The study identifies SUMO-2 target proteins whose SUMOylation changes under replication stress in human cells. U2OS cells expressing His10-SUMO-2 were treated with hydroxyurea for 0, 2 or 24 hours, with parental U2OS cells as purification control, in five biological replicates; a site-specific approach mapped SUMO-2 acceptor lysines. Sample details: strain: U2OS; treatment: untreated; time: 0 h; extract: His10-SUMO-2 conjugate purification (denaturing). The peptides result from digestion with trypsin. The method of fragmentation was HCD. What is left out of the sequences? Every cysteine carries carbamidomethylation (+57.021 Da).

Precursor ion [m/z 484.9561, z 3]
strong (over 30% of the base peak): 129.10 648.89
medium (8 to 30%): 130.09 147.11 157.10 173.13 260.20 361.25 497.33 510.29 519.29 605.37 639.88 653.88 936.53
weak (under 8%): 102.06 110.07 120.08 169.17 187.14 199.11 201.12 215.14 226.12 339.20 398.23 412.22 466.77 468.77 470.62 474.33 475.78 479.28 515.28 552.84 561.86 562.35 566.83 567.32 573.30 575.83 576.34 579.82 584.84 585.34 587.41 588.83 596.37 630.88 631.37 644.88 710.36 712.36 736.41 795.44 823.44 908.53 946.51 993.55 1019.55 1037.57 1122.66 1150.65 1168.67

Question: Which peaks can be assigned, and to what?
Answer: 147.11 y1 +K, 260.20 y2 +L, 361.25 y3 +T, 474.33 y4 +L, 587.41 y5 +L, 497.33 y8++ +IRH, 561.86 y9++ +E, 605.37 y10++ +S, 648.89 y11++ +S, 157.10 b1 +(+43.01)-L, 653.88 b11++, 130.09 y1-NH3, 596.37 y10-H2O++, 639.88 y11-H2O++, 226.12 b2-H2O, 712.36 b6-NH3, 588.83 b10-NH3++, 644.88 b11-H2O++, 129.10 a1, 479.28 parent-NH3+++, 187.14 int. LT-CO, 215.14 int. LT, 102.06 E immonium, 110.07 H immonium

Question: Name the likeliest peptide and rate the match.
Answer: (+43.01)-LSSEIRHLLTLK
Conf.: 0.99

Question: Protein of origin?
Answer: Something about silencing protein 10 (UTP3, Q9NQZ2), residues 318 to 329.